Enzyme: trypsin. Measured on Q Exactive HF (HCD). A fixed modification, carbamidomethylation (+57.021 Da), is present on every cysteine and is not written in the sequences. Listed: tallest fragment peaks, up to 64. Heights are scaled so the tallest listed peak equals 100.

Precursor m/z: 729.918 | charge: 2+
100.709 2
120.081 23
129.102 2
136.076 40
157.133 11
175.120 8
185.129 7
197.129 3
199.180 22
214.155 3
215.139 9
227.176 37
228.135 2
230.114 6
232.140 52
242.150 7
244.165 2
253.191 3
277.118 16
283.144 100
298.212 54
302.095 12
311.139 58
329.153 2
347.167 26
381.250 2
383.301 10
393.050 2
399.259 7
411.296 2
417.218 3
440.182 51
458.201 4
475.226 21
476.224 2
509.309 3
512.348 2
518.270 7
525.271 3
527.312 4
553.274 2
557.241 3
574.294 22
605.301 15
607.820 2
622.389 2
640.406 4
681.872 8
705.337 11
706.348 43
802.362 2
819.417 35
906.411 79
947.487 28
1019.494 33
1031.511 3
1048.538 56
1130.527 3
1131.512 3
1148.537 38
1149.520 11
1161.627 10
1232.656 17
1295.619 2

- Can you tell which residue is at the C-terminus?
  Arginine, i.e. R.

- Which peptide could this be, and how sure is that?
  LLAITQLTSTNQR - near certain, 99%

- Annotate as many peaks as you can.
  175.12: y1
417.22: y3
518.27: y4
605.30: y5
706.35: y6
947.49: y8
1048.54: y9
1161.63: y10
1232.66: y11
227.18: b2
298.21: b3
411.30: b4
512.35: b5
640.41: b6
1031.51: y9-NH3
607.82: y11-H2O²⁺
622.39: b6-H2O
199.18: a2
383.30: a4
399.26: internal LAIT